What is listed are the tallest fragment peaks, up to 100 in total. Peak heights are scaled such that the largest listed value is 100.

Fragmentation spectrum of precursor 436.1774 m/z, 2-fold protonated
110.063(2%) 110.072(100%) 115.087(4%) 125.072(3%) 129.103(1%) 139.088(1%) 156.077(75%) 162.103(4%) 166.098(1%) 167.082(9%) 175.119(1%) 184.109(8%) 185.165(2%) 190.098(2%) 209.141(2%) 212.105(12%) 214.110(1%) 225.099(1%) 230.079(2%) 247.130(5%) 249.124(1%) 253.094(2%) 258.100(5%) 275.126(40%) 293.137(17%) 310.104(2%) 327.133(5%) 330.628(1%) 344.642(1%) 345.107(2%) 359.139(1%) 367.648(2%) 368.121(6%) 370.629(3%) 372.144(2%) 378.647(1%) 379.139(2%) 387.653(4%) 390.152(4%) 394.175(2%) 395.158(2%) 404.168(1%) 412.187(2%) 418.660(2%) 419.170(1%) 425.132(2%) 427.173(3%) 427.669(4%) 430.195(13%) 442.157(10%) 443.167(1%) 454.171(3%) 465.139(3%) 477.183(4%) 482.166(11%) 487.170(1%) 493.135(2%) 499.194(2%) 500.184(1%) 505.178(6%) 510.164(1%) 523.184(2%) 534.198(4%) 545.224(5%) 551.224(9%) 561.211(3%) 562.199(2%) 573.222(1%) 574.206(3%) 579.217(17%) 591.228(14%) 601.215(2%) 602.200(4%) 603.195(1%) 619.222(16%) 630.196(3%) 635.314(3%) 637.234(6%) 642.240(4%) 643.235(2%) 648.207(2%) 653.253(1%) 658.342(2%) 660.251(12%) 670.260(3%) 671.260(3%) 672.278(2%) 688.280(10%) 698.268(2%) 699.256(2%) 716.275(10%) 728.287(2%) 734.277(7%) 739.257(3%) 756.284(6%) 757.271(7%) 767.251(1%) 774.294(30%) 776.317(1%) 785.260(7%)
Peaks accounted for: y1 (156.077) | y2 (293.137) | y3 (430.195) | y4 (545.224) | y5 (660.251) | y5 2+ (330.628) | y6 (774.294) | y6 2+ (387.653) | b2 (212.105) | b3 (327.133) | b4 (442.157) | b5 (579.217) | b6 (716.275) | y2-H2O (275.126) | y3-H2O (412.187) | y5-H2O (642.240) | y6-H2O (756.284) | y6-NH3 (757.271) | y6-H2O 2+ (378.647) | y6-NH3 2+ (379.139) | b3-NH3 (310.104) | b4-NH3 (425.132) | b5-H2O (561.211) | b5-NH3 (562.199) | b6-H2O (698.268) | b6-NH3 (699.256) | a2 (184.109) | a5 (551.224) | a6 (688.280) | p-H2O 2+ (427.173) | p-NH3 2+ (427.669) | int(DH-CO) (225.099) | int(ND) (230.079) | int(DH) (253.094) | int(NDD) (345.107) | int(DDH) (368.121) | int(DHH) (390.152) | int(NDDH) (482.166) | int(DDHH) (505.178) | H immonium (110.072)
Leading candidate: PNDDHHH, very strong
Mass error: +3.9 ppm; Explained intensity: 72%; Protein match: Cytochrome c oxidase subunit 4, mitochondrial (COX4, P04037); Protein positions: 149-155; Termini: one end was not made by the enzyme

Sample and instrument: Sample source (organism): Saccharomyces cerevisiae. Conditions of this sample: material: mitochondria; genotype: wild type; method: Orbitrap Exploris 480, DDA positive mode. The protein sample was treated with trypsin for digestion. Acquired with HCD fragmentation.